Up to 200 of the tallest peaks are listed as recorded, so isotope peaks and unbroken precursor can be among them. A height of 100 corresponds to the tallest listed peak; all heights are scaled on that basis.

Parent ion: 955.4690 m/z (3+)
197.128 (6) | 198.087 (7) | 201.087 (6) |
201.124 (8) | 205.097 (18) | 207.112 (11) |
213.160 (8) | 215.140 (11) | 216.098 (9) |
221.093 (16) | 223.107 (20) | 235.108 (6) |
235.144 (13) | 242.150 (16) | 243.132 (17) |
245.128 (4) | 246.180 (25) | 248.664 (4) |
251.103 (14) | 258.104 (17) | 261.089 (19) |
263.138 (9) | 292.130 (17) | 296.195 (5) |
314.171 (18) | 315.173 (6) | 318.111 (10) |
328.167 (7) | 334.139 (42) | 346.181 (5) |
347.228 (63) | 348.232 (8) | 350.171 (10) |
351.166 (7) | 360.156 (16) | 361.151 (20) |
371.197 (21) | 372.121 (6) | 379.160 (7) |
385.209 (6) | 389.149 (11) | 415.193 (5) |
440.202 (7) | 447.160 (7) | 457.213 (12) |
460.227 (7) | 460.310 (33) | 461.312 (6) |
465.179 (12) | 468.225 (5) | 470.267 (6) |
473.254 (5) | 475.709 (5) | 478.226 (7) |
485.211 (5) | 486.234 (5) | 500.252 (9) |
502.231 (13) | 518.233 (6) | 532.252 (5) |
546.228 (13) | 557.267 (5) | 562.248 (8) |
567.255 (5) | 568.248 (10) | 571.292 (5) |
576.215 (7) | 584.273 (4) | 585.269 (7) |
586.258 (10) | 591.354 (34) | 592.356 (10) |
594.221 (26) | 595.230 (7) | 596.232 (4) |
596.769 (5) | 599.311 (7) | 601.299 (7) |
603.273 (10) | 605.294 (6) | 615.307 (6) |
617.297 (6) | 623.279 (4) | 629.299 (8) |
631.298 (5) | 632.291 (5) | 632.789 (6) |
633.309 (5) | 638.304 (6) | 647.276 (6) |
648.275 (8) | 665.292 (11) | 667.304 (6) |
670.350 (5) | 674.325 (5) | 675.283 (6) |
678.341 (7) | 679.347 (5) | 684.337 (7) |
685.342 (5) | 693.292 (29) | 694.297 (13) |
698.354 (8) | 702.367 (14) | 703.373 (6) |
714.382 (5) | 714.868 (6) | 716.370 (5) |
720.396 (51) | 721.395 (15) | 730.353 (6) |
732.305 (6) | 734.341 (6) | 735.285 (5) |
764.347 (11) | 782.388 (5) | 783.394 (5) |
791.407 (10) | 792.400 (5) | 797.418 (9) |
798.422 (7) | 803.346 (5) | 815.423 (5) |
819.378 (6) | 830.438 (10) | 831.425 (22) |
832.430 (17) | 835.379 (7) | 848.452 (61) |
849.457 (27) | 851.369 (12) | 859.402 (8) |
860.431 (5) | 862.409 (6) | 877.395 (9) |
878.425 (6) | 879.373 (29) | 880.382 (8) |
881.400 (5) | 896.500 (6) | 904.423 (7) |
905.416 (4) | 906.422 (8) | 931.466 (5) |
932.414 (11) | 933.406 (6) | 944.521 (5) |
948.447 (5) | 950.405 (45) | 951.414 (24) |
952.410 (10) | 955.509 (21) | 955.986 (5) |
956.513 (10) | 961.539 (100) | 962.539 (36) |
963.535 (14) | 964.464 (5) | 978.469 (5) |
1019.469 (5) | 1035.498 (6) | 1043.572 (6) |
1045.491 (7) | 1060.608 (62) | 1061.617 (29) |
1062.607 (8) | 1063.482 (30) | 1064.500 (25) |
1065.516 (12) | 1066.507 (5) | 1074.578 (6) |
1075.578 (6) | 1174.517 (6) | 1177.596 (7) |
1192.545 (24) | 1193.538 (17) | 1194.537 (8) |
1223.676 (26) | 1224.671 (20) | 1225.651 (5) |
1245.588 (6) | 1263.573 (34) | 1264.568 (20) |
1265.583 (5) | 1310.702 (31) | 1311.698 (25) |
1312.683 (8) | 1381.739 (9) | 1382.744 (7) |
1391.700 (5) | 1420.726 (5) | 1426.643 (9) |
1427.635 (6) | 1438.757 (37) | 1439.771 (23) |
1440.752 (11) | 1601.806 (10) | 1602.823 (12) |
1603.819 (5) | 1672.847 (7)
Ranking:
* FGEMEVWALEAYGASYVLQEMLTVK (almost certain)
Mods: none | Chemical formula: C132H198N28O39S2 | Calculated mass: 2863.3812 Da | Precursor mass error: +1.4 ppm | Matched intensity: 67% | Backbone bonds with an ion: 22 of 24 | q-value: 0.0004 | Protein match: DNA-directed RNA polymerase subunit beta (rpoB, Q1LI20) | Position in protein: 1296-1320 | Stretches of unproven order: F1-G2, V24-K25
Ion assignments: {"197.128": "internal LT-H2O", "198.087": "internal GAS-H2O", "201.087": "internal EA", "201.124": "internal TV", "205.097": "b2", "207.112": "internal AY-CO", "213.160": "internal VL", "215.140": "internal LT", "216.098": "internal GAS", "221.093": "internal YG", "223.107": "internal SY-CO", "235.108": "internal AY", "235.144": "internal YV-CO", "242.150": "internal LQ", "243.132": "internal LE", "246.180": "y2", "251.103": "internal SY", "261.089": "internal EM", "263.138": "internal YV", "292.130": "internal AYG", "314.171": "internal ALE", "315.173": "internal ALE iso1", "318.111": "internal GEM", "328.167": "internal MLT-H2O", "334.139": "b3", "346.181": "internal MLT", "347.228": "y3", "348.232": "y3 iso1", "350.171": "internal SYV", "360.156": "internal MEV", "379.160": "internal YGAS", "385.209": "internal ALEA", "389.149": "internal QEM", "460.310": "y4", "461.312": "y4 iso1", "465.179": "b4", "486.234": "internal EVWA", "500.252": "internal WALE", "502.231": "internal LQEM", "576.215": "b5-H2O", "591.354": "y5", "592.356": "y5 iso1", "594.221": "b5", "665.292": "a6", "675.283": "b6-H2O", "693.292": "b6", "694.297": "b6 iso1", "720.396": "y6", "721.395": "y6 iso1", "792.400": "y14-H2O²⁺", "830.438": "y7-H2O", "831.425": "y7-NH3", "832.430": "y7-NH3 iso1", "848.452": "y7", "849.457": "y7 iso1", "851.369": "a7", "879.373": "b7", "880.382": "b7 iso1", "944.521": "y8-NH3", "950.405": "b8", "951.414": "b8 iso1", "952.410": "b8 iso2", "961.539": "y8", "962.539": "y8 iso1", "963.535": "y8 iso2", "1035.498": "a9", "1043.572": "y9-NH3", "1045.491": "b9-H2O", "1060.608": "y9", "1061.617": "y9 iso1", "1063.482": "b9", "1174.517": "b10-H2O", "1192.545": "b10", "1193.538": "b10 iso1", "1194.537": "b10 iso2", "1223.676": "y10", "1224.671": "y10 iso1", "1263.573": "b11", "1264.568": "b11 iso1", "1310.702": "y11", "1311.698": "y11 iso1", "1381.739": "y12", "1382.744": "y12 iso1", "1420.726": "y13-H2O", "1426.643": "b12", "1427.635": "b12 iso1", "1438.757": "y13", "1439.771": "y13 iso1", "1601.806": "y14", "1672.847": "y15"}

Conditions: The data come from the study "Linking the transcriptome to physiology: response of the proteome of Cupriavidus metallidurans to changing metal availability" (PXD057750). Origin (species): Cupriavidus metallidurans CH34. Experimental condition: medium: Tris-buffered mineral salt medium with sodium gluconate. Enzymatic digestion was performed using trypsin. Spectra from Orbitrap Exploris 480, fragmentation method HCD.